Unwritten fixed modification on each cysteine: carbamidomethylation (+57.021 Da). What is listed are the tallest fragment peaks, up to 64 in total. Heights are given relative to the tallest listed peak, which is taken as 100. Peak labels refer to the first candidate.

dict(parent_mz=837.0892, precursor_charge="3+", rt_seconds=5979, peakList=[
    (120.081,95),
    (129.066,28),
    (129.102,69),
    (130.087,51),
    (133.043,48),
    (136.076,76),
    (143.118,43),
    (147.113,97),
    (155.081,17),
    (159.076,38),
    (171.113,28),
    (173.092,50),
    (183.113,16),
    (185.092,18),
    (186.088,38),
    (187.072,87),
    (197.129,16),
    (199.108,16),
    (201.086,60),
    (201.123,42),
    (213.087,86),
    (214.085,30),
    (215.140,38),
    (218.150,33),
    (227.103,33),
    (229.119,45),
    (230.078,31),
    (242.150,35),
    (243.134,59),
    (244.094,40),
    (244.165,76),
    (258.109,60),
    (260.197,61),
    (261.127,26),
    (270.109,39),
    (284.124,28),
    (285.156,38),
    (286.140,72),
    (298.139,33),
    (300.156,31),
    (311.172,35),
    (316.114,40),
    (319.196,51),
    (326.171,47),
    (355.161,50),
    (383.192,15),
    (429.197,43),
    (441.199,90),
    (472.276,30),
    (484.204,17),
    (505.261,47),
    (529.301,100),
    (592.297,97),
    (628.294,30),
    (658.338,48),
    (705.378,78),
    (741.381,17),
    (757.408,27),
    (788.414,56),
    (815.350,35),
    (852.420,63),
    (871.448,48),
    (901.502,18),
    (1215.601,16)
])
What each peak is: 147.113 y1, 260.197 y2, 472.276 y4, 529.301 y5, 658.338 y6, 757.408 y7, 871.448 y8, 243.134 b2, 300.156 b3, 429.197 b4, 741.381 b7, 129.102 y1-H2O, 130.087 y1-NH3, 215.140 a2, 270.109 int(GPD), 284.124 int(APD), 285.156 int(GIN), 286.140 int(VEG), 316.114 int(EGE), 326.171 int(PDL), 383.192 int(VEGP), 441.199 int(PDLD)
Plausible peptides: {"IEGEIQAPDLDISSGINVEGPDIK": 0.99}
Modified residues: none; Molecular formula: C108H177N27O41; Calculated mass: 2508.2595 Da; Precursor mass error: -5.5 ppm; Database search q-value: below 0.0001; From protein: AHNAK nucleoprotein (AHNAK, A0ABI8ARF9); Organism: Felis catus; Observed mass: 2508.246 Da; Order taken from the database: I1-E2, I5-A7, P8-I16, P21-D22
Likely co-fragmented peptide: AEGSDVANAVLDGADCIM(ox)LSGETAK (3+), giving 201.086 b2, 218.150 y2, 258.109 b3, 319.196 y3, 505.261 y5, 592.297 y6, 705.378 y7, 815.350 b9

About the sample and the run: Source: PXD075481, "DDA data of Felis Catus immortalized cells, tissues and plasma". Sample: Felis catus. Recorded for this sample: material: brain tissue; health: healthy. The proteins underwent trypsin digestion. The instrument was Q Exactive HF, and the fragmentation method was HCD.